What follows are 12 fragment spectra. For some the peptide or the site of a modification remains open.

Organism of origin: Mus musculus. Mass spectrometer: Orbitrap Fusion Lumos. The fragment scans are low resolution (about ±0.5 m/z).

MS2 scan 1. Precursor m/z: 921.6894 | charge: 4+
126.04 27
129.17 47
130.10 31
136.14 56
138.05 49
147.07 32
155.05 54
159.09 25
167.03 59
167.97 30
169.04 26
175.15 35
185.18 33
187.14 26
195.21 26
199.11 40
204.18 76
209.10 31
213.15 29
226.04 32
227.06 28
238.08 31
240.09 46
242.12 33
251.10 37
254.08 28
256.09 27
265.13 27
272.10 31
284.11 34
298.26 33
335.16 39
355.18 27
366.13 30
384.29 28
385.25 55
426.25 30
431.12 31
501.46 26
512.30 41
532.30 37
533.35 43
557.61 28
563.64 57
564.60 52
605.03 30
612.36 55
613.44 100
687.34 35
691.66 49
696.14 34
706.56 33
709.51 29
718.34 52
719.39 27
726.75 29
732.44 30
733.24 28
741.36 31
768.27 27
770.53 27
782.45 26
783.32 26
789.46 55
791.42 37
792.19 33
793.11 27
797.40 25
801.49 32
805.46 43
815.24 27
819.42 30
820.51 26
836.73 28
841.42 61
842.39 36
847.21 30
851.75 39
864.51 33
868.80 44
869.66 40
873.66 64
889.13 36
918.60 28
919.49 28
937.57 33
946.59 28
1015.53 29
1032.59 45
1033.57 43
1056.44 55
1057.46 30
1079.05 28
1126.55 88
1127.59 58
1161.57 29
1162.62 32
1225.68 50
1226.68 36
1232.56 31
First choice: RPETKPGSTGDVPSAQQPGIPS(ph)PSAENEAGEFPLR [favoured]; RPETKPGSTGDVPSAQQPGIPSPS(ph)AENEAGEFPLR [outside chance]
Localization is not certain.
Observed mass: 3682.728 Da
Fragment assignments (best match):
* 129.17 = a1
* 175.15 = y1
* 254.08 = b2
* 355.18 = a3 or b6++
* 366.13 = b3-NH3
* 385.25 = y3
* 532.30 = y4
* 612.36 = b5
* 613.44 = b12++
* 709.51 = b6
* 718.34 = y6
* 719.39 = y6 iso1
* 789.46 = y7
* 868.80 = b17++
* 918.60 = y8
* 1015.53 = y9-NH3
* 1032.59 = y9
* 1126.55 = b11
* 1127.59 = b11 iso1
* 1161.57 = y10
* 1225.68 = b12
* 1232.56 = y11

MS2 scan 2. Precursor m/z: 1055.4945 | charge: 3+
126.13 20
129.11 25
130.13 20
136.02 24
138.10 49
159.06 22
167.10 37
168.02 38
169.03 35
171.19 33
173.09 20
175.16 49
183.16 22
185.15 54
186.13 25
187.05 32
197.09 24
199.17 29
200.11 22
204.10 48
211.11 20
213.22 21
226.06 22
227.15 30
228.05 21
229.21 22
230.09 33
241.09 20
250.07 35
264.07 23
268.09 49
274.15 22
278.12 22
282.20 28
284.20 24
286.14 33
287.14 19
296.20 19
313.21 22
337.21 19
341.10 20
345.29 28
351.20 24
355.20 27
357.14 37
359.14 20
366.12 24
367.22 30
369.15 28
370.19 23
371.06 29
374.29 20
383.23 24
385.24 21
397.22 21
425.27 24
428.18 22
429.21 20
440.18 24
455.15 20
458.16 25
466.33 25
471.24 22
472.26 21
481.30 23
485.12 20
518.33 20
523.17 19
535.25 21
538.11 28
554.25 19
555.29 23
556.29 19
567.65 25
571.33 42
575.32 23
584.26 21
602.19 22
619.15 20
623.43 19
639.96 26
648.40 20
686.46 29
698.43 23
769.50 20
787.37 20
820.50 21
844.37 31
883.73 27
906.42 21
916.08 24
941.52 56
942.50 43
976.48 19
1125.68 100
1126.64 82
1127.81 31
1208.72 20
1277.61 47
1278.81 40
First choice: no reliable match
Observed mass: 3163.462 Da

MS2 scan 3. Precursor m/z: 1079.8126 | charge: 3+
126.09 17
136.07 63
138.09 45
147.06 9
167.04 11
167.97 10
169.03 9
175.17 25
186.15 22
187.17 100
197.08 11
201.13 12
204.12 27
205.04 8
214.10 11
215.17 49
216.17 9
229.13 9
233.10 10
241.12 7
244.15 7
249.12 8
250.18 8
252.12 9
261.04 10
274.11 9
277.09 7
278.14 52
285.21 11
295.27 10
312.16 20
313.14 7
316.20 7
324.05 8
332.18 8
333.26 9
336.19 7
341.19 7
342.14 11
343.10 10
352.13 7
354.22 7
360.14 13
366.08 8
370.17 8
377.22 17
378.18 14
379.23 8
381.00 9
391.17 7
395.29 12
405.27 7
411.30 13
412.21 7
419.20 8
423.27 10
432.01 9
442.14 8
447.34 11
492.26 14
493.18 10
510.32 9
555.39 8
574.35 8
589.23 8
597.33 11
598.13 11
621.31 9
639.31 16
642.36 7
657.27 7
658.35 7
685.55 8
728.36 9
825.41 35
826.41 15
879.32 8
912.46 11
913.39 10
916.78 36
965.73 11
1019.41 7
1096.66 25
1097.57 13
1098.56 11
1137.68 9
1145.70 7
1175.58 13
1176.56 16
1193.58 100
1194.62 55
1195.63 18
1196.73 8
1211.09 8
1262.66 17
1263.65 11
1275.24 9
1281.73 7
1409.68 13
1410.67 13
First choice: TLYNVEEEDNTPSTHFS(ph)PPSSPSMVVHR [probable]
Error: +1.2 ppm
Cleavages seen: 12 of 27
Observed mass: 3236.416 Da
Fragment assignments:
* 136.07 = imm. Y
* 175.17 = y1
* 187.17 = a2
* 197.08 = b2-H2O
* 215.17 = b2
* 312.16 = y2
* 411.30 = y3
* 492.26 = b4
* 510.32 = y4
* 574.35 = b5-NH3
* 597.33 = y11++
* 728.36 = y6
* 825.41 = y7
* 826.41 = y7 iso1
* 912.46 = y8
* 965.73 = y17++
* 1096.66 = y10
* 1097.57 = y10 iso1
* 1175.58 = y11-H2O
* 1176.56 = y11-NH3
* 1193.58 = y11
* 1194.62 = y11 iso1
* 1262.66 = y12-H3PO4
* 1263.65 = y12-H3PO4 iso1
* 1275.24 = y23-H3PO4++
* 1409.68 = y13-H3PO4
* 1410.67 = y13-H3PO4 iso1

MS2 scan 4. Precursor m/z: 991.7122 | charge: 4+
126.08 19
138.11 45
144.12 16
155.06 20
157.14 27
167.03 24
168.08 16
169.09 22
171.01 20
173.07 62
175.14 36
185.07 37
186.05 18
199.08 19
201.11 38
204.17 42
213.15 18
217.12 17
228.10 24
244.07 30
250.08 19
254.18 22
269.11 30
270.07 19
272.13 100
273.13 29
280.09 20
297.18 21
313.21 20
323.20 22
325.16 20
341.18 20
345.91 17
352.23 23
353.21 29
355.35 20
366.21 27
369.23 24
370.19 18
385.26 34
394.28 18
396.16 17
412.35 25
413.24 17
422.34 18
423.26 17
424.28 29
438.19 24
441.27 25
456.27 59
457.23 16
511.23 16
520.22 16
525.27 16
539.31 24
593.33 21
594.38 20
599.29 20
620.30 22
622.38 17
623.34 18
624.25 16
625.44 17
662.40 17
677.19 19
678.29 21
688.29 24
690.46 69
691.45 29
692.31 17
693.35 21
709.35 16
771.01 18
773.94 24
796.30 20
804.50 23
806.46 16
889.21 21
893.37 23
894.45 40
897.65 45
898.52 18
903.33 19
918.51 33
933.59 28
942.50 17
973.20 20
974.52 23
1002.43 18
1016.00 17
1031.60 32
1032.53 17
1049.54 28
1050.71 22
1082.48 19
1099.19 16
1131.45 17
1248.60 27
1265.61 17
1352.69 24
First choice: no peptide assigned
Observed mass: 3962.820 Da

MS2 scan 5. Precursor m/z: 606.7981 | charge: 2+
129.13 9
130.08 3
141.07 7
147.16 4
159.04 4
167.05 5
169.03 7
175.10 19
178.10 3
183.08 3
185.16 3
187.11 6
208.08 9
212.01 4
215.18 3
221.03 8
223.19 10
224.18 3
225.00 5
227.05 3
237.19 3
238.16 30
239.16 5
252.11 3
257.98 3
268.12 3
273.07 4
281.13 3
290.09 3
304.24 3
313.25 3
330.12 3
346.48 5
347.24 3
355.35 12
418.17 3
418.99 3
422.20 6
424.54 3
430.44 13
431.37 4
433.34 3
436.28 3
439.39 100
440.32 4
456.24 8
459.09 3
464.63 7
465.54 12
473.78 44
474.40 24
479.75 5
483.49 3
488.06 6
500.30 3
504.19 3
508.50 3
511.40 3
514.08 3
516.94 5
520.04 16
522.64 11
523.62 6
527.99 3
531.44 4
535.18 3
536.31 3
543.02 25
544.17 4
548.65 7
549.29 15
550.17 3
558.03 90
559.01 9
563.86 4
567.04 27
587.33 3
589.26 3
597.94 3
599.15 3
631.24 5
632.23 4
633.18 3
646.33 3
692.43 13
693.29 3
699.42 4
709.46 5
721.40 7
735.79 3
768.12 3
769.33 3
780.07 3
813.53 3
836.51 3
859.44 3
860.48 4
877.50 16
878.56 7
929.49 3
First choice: APS(ph)PAPRPPSR [secure]
Error: +0.4 ppm
Cleavages seen: 5 of 10
Observed mass: 1211.582 Da
Fragment assignments:
* 141.07 = a2
* 169.03 = b2
* 175.10 = y1
* 238.16 = b3-H3PO4
* 355.35 = y6++
* 430.44 = y8-H2O++
* 439.39 = y8++
* 456.24 = y4
* 473.78 = y9-H3PO4++
* 504.19 = b5
* 520.04 = b10++
* 522.64 = y9++ or y10-H3PO4++
* 558.03 = p-H3PO4++
* 692.43 = y6-NH3
* 693.29 = y6-NH3 iso1
* 709.46 = y6
* 859.44 = y8-H2O
* 877.50 = y8
* 878.56 = y8 iso1

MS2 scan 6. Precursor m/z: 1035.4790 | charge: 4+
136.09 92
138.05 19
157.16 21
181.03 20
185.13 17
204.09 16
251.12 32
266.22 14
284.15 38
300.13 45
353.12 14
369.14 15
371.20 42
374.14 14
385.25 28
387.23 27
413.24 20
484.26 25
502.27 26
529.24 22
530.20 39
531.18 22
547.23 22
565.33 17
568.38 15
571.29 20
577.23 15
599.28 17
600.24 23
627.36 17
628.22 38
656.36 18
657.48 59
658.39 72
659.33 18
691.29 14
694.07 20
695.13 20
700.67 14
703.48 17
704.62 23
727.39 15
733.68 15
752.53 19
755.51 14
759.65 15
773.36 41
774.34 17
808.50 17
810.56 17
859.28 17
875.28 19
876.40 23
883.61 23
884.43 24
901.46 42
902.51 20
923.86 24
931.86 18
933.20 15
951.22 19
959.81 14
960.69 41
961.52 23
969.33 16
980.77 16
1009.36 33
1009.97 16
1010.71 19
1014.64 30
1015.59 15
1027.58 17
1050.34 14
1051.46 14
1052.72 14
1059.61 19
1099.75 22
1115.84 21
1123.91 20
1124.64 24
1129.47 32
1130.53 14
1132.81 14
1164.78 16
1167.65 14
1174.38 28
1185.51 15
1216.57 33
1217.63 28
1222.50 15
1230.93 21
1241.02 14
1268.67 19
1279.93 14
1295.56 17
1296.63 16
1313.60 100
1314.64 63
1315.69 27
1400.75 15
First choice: QS(ph)PDHPTLGASVLHITENGPTEVDYSPSDIQDSSLSHK [favoured]; QSPDHPTLGAS(ph)VLHITENGPTEVDYSPSDIQDSSLSHK [outside chance]
Localization is not certain.
Observed mass: 4137.887 Da
Fragment assignments (best match):
* 136.09 = imm. Y
* 284.15 = y2
* 371.20 = y3
* 387.23 = y7++
* 484.26 = y4
* 547.23 = b5-H3PO4
* 565.33 = y10++
* 571.29 = y5
* 657.48 = y12++
* 658.39 = y6
* 659.33 = y6 iso1
* 773.36 = y7
* 774.34 = y7 iso1
* 883.61 = b17-H3PO4++
* 884.43 = y8-NH3
* 901.46 = y8
* 902.51 = y8 iso1
* 1014.64 = y9
* 1015.59 = y9 iso1
* 1129.47 = y10
* 1130.53 = y10 iso1
* 1216.57 = y11
* 1217.63 = y11 iso1
* 1295.56 = y12-H2O
* 1313.60 = y12
* 1314.64 = y12 iso1
* 1400.75 = y13

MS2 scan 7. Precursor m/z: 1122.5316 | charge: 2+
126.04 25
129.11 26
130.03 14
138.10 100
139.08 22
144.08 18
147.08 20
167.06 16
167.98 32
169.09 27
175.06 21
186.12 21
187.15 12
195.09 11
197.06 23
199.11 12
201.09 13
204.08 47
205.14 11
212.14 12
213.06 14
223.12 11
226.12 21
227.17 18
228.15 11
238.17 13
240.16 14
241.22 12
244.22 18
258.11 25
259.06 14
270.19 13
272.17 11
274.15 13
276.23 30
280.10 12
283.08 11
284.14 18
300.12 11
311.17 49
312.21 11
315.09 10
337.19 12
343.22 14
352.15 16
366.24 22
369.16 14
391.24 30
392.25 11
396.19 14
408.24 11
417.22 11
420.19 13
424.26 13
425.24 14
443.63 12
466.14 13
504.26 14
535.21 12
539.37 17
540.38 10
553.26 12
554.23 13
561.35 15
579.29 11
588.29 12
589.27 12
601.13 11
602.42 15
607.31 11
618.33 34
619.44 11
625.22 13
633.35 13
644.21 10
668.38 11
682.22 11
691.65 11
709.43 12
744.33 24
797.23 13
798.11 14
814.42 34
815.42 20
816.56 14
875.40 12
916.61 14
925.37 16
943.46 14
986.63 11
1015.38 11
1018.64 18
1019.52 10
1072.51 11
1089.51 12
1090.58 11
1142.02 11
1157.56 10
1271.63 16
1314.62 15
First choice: SSS(ph)APNVHINTIEPVNIDEK [favoured]; S(ph)SSAPNVHINTIEPVNIDEK [outside chance]
Localization is not certain.
Observed mass: 2243.049 Da
Fragment assignments (best match):
* 129.11 = y1-H2O
* 147.08 = y1 or a2
* 175.06 = b2
* 258.11 = y2-H2O
* 276.23 = y2
* 315.09 = b4-H3PO4
* 391.24 = y3
* 392.25 = y3 iso1
* 504.26 = y4
* 579.29 = y10++
* 618.33 = y5
* 619.44 = y5 iso1
* 625.22 = b7-H3PO4
* 814.42 = y7
* 815.42 = y7 iso1
* 875.40 = b9-H3PO4
* 916.61 = y16++
* 943.46 = y8
* 1157.56 = y10
* 1271.63 = y11

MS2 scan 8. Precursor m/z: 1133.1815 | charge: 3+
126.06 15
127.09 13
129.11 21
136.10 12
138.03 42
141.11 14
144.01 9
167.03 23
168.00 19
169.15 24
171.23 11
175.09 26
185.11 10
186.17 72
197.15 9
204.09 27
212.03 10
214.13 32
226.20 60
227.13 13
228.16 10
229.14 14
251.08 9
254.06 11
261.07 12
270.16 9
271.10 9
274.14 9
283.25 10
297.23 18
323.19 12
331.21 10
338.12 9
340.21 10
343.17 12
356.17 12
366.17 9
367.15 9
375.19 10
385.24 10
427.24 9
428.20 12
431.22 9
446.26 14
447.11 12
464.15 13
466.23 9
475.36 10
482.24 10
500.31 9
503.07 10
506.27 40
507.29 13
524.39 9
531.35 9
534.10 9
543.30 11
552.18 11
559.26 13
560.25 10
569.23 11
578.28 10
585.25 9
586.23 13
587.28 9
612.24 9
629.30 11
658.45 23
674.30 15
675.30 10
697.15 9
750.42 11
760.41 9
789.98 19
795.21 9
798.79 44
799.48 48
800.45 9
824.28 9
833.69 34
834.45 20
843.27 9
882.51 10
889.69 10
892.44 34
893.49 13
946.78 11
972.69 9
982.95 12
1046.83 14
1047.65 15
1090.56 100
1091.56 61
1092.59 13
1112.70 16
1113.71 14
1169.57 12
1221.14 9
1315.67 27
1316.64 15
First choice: unknown
Observed mass: 3396.523 Da

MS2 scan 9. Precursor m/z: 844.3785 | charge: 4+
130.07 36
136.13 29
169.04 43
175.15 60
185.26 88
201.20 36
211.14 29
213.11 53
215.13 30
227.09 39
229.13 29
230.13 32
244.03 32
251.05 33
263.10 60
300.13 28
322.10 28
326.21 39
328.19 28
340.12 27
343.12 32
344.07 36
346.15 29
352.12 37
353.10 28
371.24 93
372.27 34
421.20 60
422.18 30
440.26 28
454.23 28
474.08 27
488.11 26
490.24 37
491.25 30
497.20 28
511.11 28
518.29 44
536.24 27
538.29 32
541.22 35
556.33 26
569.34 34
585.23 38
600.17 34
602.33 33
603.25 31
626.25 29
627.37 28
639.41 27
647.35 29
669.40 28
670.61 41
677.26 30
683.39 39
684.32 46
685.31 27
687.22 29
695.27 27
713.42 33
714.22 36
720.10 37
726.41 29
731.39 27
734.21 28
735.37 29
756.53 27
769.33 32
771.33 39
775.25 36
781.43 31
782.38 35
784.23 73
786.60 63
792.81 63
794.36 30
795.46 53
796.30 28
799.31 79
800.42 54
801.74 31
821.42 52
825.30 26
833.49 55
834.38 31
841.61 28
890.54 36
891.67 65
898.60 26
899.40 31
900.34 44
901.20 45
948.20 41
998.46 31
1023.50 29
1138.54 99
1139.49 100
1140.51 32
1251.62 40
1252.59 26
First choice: unknown
Observed mass: 3373.485 Da

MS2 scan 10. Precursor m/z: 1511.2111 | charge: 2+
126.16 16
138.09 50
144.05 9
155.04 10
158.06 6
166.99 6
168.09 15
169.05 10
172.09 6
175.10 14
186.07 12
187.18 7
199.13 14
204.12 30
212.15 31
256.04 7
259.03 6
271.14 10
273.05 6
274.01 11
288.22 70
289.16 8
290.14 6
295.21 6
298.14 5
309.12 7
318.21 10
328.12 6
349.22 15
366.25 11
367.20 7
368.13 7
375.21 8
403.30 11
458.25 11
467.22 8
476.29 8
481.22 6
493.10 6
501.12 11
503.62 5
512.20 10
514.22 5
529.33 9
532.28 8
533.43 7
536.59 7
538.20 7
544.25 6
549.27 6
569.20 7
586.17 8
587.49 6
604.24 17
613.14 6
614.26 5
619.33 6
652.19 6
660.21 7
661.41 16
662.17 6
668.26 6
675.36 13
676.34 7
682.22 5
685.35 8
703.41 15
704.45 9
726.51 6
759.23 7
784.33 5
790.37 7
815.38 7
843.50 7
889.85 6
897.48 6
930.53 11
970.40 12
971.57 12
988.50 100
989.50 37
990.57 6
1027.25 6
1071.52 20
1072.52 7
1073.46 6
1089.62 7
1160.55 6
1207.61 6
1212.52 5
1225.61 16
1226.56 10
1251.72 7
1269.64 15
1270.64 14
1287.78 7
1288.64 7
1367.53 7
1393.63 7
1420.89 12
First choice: no reliable match
Observed mass: 3020.408 Da

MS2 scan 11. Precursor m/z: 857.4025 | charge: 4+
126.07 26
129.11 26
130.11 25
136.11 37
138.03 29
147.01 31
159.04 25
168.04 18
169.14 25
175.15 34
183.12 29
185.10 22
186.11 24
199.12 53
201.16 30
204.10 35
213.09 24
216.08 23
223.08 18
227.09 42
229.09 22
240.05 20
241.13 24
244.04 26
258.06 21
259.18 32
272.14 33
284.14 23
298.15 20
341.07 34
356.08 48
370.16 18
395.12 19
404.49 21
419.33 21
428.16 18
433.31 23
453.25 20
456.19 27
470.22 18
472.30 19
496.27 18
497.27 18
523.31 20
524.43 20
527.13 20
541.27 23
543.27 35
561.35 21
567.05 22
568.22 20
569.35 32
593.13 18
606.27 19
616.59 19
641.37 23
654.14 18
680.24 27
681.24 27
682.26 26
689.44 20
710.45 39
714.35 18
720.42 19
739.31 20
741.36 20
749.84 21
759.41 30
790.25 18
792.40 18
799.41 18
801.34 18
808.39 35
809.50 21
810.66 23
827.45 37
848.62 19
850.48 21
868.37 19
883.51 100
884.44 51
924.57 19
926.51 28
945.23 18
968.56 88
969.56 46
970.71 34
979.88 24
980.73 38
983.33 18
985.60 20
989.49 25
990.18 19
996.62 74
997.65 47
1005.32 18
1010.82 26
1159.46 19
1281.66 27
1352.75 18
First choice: TRPTILGSGLPEEPDQSLSS(ph)PEEVFHSGHSR [favoured]; TRPTILGSGLPEEPDQSLS(ph)SPEEVFHSGHSR [outside chance]; TRPTILGSGLPEEPDQS(ph)LSSPEEVFHSGHSR [outside chance]
Localization is not certain.
Observed mass: 3425.581 Da
Fragment assignments (best match):
* 175.15 = y1
* 241.13 = b2-NH3
* 272.14 = y5++
* 456.19 = y4 or b4
* 543.27 = y5
* 569.35 = b5
* 641.37 = y11++
* 680.24 = y6
* 827.45 = y7
* 868.37 = y15++
* 883.51 = b9
* 884.44 = b9 iso1
* 926.51 = y8
* 990.18 = b19++ or y17++
* 996.62 = b10
* 997.65 = b10 iso1
* 1281.66 = y11

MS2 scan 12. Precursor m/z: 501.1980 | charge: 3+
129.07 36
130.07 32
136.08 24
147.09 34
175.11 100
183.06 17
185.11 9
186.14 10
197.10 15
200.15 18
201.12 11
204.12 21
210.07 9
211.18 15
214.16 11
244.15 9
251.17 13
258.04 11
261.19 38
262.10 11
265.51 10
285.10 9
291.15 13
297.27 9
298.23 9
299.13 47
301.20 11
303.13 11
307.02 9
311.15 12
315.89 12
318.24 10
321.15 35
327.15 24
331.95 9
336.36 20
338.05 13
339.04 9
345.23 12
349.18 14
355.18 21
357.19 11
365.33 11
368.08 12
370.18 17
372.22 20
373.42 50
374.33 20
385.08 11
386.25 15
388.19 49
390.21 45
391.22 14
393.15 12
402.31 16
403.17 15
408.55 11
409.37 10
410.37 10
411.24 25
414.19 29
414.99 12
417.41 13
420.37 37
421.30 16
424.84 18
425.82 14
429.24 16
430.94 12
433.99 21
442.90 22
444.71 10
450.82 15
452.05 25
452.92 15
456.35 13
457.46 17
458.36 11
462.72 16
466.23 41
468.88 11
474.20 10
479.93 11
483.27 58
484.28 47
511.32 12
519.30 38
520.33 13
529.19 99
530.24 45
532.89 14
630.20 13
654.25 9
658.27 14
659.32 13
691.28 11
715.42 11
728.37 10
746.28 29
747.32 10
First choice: GRAEDEGS(ph)TEEGGK [probable]; GRAEDEGST(ph)EEGGK [outside chance]
Localization is not certain.
Error: -0.5 ppm
Cleavages seen: 10 of 13
Observed mass: 1500.572 Da
Fragment assignments (best match):
* 129.07 = y1-H2O
* 147.09 = y1
* 186.14 = a2 or y2-H2O
* 197.10 = b2-NH3
* 204.12 = y2
* 214.16 = b2
* 244.15 = y3-NH3
* 261.19 = y3
* 285.10 = b3
* 372.22 = y4-H2O
* 390.21 = y4
* 391.22 = y4 iso1
* 414.19 = b4
* 483.27 = b9-H2O++
* 519.30 = y5
* 520.33 = y5 iso1
* 529.19 = b5
* 530.24 = b5 iso1
* 658.27 = b6